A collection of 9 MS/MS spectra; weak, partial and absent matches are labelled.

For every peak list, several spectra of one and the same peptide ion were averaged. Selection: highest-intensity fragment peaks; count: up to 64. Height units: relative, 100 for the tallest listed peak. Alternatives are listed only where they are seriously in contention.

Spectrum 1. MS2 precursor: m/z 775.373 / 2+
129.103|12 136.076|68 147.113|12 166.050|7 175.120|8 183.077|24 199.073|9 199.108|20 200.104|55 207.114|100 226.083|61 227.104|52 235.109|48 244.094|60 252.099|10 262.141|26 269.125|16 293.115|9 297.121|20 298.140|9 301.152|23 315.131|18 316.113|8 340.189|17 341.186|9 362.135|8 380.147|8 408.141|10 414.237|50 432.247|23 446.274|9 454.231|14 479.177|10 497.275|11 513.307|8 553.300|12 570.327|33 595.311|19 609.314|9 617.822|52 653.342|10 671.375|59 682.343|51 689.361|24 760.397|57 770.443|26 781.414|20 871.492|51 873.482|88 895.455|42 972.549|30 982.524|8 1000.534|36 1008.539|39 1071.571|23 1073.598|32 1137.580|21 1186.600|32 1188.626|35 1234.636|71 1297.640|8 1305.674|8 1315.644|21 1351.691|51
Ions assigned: 147.113 = y1 +K | 262.141 = y2 +D | 432.247 = y4 +GI | 595.311 = y5 +Y | 682.343 = y6 +S | 781.414 = y7 +V | 895.455 = y8 +N | 1008.539 = y9 +L | 1137.580 = y10 +E | 1234.636 = y11 +P | 617.822 = y11(2+) | 1305.674 = y12 +A | 653.342 = y12(2+) | 316.113 = b3 +EN(deam)A | 129.103 = y1-H2O | 414.237 = y4-H2O | 609.314 = y11-NH3(2+) | 298.140 = int APE | 301.152 = int NVS | 340.189 = int PEL | 454.231 = int PELN | 553.300 = int PELNV | 136.076 = imm(Y)
Leading candidate: EN(deam)APELNVSYGIDK (confident, 99%)

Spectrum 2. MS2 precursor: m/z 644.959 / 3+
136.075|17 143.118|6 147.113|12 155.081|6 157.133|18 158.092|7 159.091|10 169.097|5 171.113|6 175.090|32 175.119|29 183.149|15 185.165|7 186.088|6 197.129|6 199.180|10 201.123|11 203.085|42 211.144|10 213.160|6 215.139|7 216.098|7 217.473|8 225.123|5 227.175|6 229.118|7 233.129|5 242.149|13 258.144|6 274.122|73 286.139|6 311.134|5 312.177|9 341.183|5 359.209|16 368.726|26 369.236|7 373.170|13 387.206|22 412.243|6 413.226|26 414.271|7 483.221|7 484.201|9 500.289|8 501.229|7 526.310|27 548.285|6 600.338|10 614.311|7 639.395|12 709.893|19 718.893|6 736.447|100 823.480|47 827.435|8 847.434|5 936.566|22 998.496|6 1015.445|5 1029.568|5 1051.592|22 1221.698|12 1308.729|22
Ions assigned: 147.113 = y1 +K | 548.285 = y6 | 847.434 = y9 +DAL | 311.134 = b3 +E(pyro)AQ | 155.081 = a2
Leading candidate: E(pyro)AQPAGNSAMM(ox)DALAAAMGK (unlikely, 35%); or E(pyro)AQPAGNSAM(ox)MDALAAAMGK (unlikely, 25%)

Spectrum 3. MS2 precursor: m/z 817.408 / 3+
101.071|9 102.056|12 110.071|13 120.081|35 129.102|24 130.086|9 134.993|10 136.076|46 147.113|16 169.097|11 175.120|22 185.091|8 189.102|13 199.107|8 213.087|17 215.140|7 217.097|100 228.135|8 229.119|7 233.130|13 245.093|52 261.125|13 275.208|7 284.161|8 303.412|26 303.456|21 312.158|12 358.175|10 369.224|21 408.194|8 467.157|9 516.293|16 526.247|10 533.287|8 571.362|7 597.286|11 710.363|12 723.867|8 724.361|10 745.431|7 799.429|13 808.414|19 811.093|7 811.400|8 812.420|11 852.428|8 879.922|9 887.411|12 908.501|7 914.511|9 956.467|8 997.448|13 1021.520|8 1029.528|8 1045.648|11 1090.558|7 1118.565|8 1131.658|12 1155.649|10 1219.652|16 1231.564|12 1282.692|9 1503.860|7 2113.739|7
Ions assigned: 175.120 = y1 +R | 526.247 = y4 +GFM(ox) | 597.286 = y5 +A | 710.363 = y6 +L | 908.501 = y8 +VV | 1219.652 = y11 +PDV | 997.448 = b8 | 1231.564 = b10 +YA | 533.287 = y5-CH4SO | 745.431 = y7-CH4SO | 1155.649 = y11-CH4SO | 102.056 = a1 | 215.140 = a2 | 811.400 = p-H2O(3+) | 312.158 = int PDV | 110.071 = imm(H) | 120.081 = imm(F) | 136.076 = imm(Y)
Leading candidate: ELIHEIDM(ox)YAPDVVVLAGFM(ox)R (probable, 90%)

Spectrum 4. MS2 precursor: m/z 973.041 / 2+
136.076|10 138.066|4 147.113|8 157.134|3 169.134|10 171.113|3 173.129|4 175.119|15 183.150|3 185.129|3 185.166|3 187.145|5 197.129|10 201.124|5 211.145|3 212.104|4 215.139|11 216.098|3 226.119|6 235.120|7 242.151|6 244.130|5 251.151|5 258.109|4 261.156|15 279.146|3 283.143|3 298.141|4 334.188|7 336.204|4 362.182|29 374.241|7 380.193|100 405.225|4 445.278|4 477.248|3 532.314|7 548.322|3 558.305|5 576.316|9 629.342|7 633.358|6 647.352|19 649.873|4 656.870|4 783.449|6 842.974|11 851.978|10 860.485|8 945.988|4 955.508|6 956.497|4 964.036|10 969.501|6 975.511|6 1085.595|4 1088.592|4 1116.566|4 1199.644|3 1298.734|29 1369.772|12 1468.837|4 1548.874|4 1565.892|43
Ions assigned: 147.113 = y1 +K | 261.156 = y2 +N | 374.241 = y3 +L | 445.278 = y4 +A | 532.314 = y5 +S | 633.358 = y6 +T | 860.485 = y8 +NL | 975.511 = y9 +D | 1088.592 = y10 +L | 1298.734 = y12 +PL | 649.873 = y12(2+) | 1369.772 = y13 +A | 1468.837 = y14 +V | 1565.892 = y15 +P | 783.449 = y15(2+) | 851.978 = y16(2+) +H | 380.193 = b3 +ELH | 477.248 = b4 +P | 576.316 = b5 +V | 647.352 = b6 +A | 1085.595 = b10 | 1199.644 = b11 +N | 656.870 = b12(2+) +L | 842.974 = b16(2+) | 244.130 = y2-NH3 | 1548.874 = y15-NH3 | 362.182 = b3-H2O | 558.305 = b5-H2O | 629.342 = b6-H2O | 215.139 = a2 | 548.322 = a5 | 964.036 = p-H2O(2+) | 157.134 = int AL-CO | 169.134 = int PV-CO | 171.113 = int VA | 183.150 = int PL-CO | 185.129 = int AL | 197.129 = int PV | 211.145 = int PL | 235.120 = int HP | 251.151 = int LH | 334.188 = int HPV | 405.225 = int HPVA
Leading candidate: ELHPVAPLLDNLTSALNK (confident, 99%)

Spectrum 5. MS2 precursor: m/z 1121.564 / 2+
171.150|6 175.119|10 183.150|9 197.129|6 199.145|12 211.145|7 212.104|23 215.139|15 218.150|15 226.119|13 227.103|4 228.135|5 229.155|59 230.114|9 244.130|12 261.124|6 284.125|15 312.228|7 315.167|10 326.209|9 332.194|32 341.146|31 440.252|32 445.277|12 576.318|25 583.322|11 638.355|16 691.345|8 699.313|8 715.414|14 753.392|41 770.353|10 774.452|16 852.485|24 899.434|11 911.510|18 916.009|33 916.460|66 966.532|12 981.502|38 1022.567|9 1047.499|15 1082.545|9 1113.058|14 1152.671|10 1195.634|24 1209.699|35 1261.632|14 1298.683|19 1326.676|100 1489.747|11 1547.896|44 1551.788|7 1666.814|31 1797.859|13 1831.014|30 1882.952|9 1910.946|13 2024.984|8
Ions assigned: 218.150 = y2 +AK | 332.194 = y3 +N | 445.277 = y4 +I | 576.318 = y5 +M | 691.345 = y6 +D | 916.460 = y8 +PQ | 1047.499 = y9 +M | 1261.632 = y11 +TL | 1489.747 = y13 +LD | 753.392 = b7 | 981.502 = b9 +LD | 1082.545 = b10 +T | 1195.634 = b11 +L | 1326.676 = b12 +M | 1551.788 = b14 +PQ | 1666.814 = b15 +D | 1797.859 = b16 +M | 899.434 = b16(2+) | 1910.946 = b17 +I | 2024.984 = b18 +N | 315.167 = y3-NH3 | 1298.683 = a12 | 1882.952 = a17 | 1113.058 = p-NH3(2+) | 197.129 = int TL-H2O | 215.139 = int TL | 226.119 = int PQ | 228.135 = int IN | 341.146 = int PQD | 699.313 = int PQDMIN
Leading candidate: E(pyro)RLSLGDLDTLMPQDMINAK (confident, 99%)

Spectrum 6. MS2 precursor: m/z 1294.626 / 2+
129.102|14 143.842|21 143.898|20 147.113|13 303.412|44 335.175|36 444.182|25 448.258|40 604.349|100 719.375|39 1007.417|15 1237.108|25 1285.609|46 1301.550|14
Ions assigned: 147.113 = y1 +K | 335.175 = y3 +GM | 448.258 = y4 +L | 604.349 = y6 +GV | 719.375 = y7 +D | 1237.108 = y23(2+) | 444.182 = b4 | 1007.417 = b9 | 1301.550 = b11 +FF | 129.102 = y1-H2O | 1285.609 = p-H2O(2+)
Leading candidate: DRGDTYNGQFFTSGPLIDGVLGMK (probable, 90%)

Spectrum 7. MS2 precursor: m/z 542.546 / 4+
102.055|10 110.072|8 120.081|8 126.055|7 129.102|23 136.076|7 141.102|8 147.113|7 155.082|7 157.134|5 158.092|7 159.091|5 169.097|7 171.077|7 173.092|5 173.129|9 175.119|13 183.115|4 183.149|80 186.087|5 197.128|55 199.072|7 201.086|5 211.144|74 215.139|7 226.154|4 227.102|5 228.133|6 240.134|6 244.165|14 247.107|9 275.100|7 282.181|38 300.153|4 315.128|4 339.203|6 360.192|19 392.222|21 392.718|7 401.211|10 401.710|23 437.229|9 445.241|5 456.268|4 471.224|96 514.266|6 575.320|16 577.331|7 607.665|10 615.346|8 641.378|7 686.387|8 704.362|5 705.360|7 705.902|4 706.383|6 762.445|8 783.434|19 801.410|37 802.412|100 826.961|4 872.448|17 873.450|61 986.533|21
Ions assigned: 147.113 = y1 +K | 244.165 = y2 +P | 445.241 = y4 +SN | 615.346 = y6 +GI | 686.387 = y7 +A | 783.434 = y8 +P | 392.222 = y8(2+) | 456.268 = y9(2+) +K | 577.331 = y11(2+) +IE | 641.378 = y12(2+) +K | 705.902 = y13(2+) +E | 762.445 = y14(2+) +L | 826.961 = y15(2+) +E | 575.320 = y16(3+) +A | 129.102 = y1-H2O | 226.154 = y2-H2O | 199.072 = b2-H2O | 102.055 = a1 | 392.718 = y8(2+) 13C
Leading candidate: ESLNAELEKIEKPAGISNPK (probable, 90%)

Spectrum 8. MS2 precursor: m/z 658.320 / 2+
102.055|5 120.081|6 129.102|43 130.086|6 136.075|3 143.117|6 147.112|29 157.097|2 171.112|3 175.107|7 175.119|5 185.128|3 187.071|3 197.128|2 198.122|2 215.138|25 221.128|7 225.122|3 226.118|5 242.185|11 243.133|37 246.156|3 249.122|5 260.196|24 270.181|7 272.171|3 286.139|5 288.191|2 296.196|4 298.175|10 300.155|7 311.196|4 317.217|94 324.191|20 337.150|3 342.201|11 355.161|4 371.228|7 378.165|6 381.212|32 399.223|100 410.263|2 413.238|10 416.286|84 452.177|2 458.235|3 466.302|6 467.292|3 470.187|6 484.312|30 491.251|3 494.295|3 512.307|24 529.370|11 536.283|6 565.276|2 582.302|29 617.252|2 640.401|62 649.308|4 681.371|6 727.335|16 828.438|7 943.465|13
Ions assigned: 175.119 = y1 +R | 582.302 = y4 +PYF | 681.371 = y5 +V | 828.438 = y6 +F | 943.465 = y7 +D | 536.283 = y8(2+) +K | 565.276 = y4-NH3 | 355.161 = b3-H2O | 470.187 = b4-H2O | 617.252 = b5-H2O | 102.055 = a1 | 649.308 = p-H2O(2+) | 120.081 = imm(F) | 136.075 = imm(Y)
Leading candidate: EN(deam)KDFVPYFR (probable, 90%)

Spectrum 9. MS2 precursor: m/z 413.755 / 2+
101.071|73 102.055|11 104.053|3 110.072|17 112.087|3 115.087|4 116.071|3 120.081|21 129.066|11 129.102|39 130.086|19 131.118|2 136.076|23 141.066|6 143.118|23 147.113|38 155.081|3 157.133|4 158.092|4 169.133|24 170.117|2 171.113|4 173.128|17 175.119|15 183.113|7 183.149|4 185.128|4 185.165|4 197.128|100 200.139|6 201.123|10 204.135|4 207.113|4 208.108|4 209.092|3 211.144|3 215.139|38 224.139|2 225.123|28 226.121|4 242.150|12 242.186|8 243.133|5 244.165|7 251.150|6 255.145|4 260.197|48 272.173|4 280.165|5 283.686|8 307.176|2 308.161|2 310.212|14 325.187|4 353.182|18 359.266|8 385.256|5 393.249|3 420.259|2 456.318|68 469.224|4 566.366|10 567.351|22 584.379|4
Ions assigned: 147.113 = y1 +K | 260.197 = y2 +L | 359.266 = y3 +V | 456.318 = y4 +P | 584.379 = y5 +Q | 243.133 = b2 +EL | 129.102 = y1-H2O | 130.086 = y1-NH3 | 242.186 = y2-H2O | 567.351 = y5-NH3 | 225.123 = b2-H2O | 353.182 = b3-H2O | 102.055 = a1 | 215.139 = a2 | 310.212 = int PVL | 325.187 = int QPV | 101.071 = imm(Q)
Leading candidate: ELQPVLK (confident, 99%)

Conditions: Derived from Escherichia coli. Fragmentation used: HCD.